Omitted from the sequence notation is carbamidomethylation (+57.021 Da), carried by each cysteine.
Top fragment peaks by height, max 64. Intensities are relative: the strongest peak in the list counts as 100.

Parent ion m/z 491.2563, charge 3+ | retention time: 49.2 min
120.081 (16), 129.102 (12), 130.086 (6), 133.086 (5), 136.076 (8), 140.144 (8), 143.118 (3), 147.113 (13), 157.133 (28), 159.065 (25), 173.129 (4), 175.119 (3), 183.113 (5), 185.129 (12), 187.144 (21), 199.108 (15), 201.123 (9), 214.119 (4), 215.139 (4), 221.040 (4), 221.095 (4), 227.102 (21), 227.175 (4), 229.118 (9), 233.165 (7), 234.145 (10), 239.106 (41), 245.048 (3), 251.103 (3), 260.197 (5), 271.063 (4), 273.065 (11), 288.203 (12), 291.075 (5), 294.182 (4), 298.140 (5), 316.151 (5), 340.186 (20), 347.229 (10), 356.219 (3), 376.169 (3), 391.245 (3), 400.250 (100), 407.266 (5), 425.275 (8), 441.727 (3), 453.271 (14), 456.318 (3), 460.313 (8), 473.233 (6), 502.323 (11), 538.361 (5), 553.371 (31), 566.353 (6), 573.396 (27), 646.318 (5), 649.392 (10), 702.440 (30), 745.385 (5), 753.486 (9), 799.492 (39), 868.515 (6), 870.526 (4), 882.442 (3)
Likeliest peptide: TLVFEHVDQDLR
Chance of being right: 70%
Alternatives: something unlisted, 30%
Fragment ions: 120.081 (Imm-F), 175.119 (y1), 187.144 (a2), 215.139 (b2), 288.203 (y2), 441.727 (y7++), 646.318 (y5), 745.385 (y6), 882.442 (y7)

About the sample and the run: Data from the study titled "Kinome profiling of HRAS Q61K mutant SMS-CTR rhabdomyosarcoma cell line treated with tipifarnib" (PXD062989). The sample analysed here came from Homo sapiens. The sample: strain: SMS-CTR; material: rhabdomyosarcoma cell line; genotype: HRAS Q61K mutant; extract: multiplexed kinase inhibitor bead enrichment. The enzyme used for digestion was trypsin. Tandem mass spectra were obtained on Q Exactive HF by means of HCD fragmentation.